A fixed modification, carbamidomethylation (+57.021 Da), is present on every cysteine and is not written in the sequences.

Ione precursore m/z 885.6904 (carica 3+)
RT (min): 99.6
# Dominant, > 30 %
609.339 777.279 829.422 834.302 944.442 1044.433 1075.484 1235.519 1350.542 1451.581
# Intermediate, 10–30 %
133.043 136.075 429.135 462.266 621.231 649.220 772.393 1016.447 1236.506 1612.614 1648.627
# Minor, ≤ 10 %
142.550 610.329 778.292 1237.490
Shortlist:
  CHMGYQGPLCTDCMDGYFSSLR | firm
Modifications: only the fixed ones | Theoretical neutral mass: 2654.0481 Da | Precursor mass error: +0.5 ppm | Matched intensity: 88% | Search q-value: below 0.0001 | Protein's organism: Homo sapiens | Neutral mass: 2654.049 Da | Order not shown by the fragments: C1-M3, G4-Y5, P8-L9, S19-R22
Ion assignments: 462.27 (y4+) | 609.34 (y5+) | 772.39 (y6+) | 829.42 (y7+) | 944.44 (y8+) | 1075.48 (y9+) | 1235.52 (y10+) | 1350.54 (y11+) | 1451.58 (y12+) | 429.14 (b3+) | 649.22 (b5+) | 777.28 (b6+) | 834.30 (b7+) | 1044.43 (b9+) | 133.04 (a1+) | 1016.45 (a9+) | 136.08 (imm. Y)

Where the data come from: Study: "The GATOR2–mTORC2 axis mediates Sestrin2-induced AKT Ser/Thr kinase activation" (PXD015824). This one is from Homo sapiens. Conditions of this sample: strain: HepG2; material: cell lysate; extract: anti-Flag pull-down; time: 24 h after adenovirus. Protein cleavage by trypsin. Instrument and fragmentation method: Orbitrap Fusion, HCD.